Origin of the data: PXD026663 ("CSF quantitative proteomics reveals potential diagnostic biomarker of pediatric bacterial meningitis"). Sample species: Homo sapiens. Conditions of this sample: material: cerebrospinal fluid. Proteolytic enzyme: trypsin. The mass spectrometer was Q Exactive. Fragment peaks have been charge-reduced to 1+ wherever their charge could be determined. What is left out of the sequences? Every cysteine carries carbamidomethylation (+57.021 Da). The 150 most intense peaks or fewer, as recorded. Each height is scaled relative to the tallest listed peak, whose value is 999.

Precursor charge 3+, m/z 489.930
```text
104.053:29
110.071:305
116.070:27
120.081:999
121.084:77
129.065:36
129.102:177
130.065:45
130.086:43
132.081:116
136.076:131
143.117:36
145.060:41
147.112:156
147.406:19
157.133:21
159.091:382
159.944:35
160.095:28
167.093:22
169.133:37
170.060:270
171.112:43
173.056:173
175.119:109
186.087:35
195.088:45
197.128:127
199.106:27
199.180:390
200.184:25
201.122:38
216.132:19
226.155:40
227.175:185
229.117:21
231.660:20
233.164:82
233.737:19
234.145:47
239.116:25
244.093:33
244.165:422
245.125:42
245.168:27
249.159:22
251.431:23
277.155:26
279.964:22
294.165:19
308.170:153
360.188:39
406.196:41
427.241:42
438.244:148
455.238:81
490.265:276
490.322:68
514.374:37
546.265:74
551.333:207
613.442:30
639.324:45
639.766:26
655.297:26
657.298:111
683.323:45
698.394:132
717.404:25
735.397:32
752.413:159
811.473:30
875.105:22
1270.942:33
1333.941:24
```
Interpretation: WPTSGQLFLGHPK
Estimated confidence: 0.99
Also possible: nothing close
Calculated mass: 1466.7670 Da; Intensity explained: 53%; Measured neutral mass: 1466.768 Da
Peak labels: immonium H at 110.071, immonium F at 120.081, immonium F iso1 at 121.084, y1-H2O at 129.102, y1-NH3 at 130.086, int(LG-CO) at 143.117, int(SG) at 145.060, y1 at 147.112, immonium W at 159.091, immonium W iso1 at 160.095, int(GH-CO) at 167.093, int(LG) at 171.112, int(GQ) at 186.087, int(GH) at 195.088, int(PT) at 199.106, y2-H2O at 226.155, y2 at 244.165, y2 iso1 at 245.168, int(LGH) at 308.170, y4 at 438.244, int(FLGH) at 455.238, y5 at 551.333, b6 at 657.298, y6 at 698.394, y7 at 811.473